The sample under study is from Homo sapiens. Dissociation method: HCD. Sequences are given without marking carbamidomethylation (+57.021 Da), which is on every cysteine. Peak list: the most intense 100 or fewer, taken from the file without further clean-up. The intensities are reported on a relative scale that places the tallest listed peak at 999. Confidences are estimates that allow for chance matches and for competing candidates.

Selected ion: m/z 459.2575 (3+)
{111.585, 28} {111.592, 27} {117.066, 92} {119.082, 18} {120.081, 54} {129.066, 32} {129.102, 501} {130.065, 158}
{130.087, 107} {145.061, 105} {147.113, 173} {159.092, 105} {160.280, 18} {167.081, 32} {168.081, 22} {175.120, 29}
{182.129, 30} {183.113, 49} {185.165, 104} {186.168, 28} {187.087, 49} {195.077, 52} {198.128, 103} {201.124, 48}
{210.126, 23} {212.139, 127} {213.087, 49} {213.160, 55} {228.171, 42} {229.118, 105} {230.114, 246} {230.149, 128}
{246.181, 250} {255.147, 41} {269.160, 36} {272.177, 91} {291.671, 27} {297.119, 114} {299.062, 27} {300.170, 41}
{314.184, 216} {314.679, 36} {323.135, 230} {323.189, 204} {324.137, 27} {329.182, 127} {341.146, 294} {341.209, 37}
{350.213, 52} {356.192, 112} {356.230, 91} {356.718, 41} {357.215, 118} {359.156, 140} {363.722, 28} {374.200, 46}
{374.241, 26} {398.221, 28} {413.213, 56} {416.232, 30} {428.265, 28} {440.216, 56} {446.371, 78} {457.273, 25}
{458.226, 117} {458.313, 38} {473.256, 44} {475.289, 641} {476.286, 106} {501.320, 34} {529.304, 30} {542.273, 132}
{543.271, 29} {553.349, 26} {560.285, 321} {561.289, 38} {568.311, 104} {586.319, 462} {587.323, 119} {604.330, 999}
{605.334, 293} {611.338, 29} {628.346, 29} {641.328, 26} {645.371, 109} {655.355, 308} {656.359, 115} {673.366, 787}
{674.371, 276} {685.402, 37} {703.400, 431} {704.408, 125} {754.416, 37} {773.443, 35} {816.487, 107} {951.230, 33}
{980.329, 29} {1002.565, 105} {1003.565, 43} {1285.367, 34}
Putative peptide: SGTKWLVETQVK (confident)
PTMs: none | Backbone bonds with an ion: 9 of 11 | Protein: Protein PIMREG (PIMREG, Q9BSJ6) | Protein positions: 106-117 | Measured neutral mass: 1374.751 Da
What each peak is: 147.113: y1+ +K, 246.181: y2+ +V, 374.241: y3+ +Q, 475.289: y4+ +T, 604.330: y5+ +E, 703.400: y6+ +V, 816.487: y7+ +L, 1002.565: y8+ +W, 145.061: b2+ +SG, 374.200: b4+ +TK, 560.285: b5+ +W, 673.366: b6+ +L, 129.102: y1-H2O+, 130.087: y1-NH3+, 228.171: y2-H2O+, 356.230: y3-H2O+, 357.215: y3-NH3+, 457.273: y4-H2O+, 586.319: y5-H2O+, 356.192: b4-H2O+, 542.273: b5-H2O+, 655.355: b6-H2O+, 117.066: a2+, 645.371: a6+, 185.165: internal-LV-CO, 201.124: internal-VE-CO, 212.139: internal-TK-H2O, 213.160: internal-LV, 229.118: internal-VE, 230.114: internal-TQ, 230.149: internal-TK, 272.177: internal-WL-CO, 300.170: internal-WL, 329.182: internal-TQV, 341.146: internal-ETQ-H2O, 359.156: internal-ETQ, 398.221: internal-TKW-H2O, 416.232: internal-TKW, 428.265: internal-KWL, 458.226: internal-VETQ, 159.092: Imm-W, 186.168: internal-LV-CO isotope, 543.271: b5-H2O+ isotope, 561.289: b5+ isotope, 587.323: y5-H2O+ isotope, 605.334: y5+ isotope, 656.359: b6-H2O+ isotope, 674.371: b6+ isotope, 704.408: y6+ isotope, 1003.565: y8+ isotope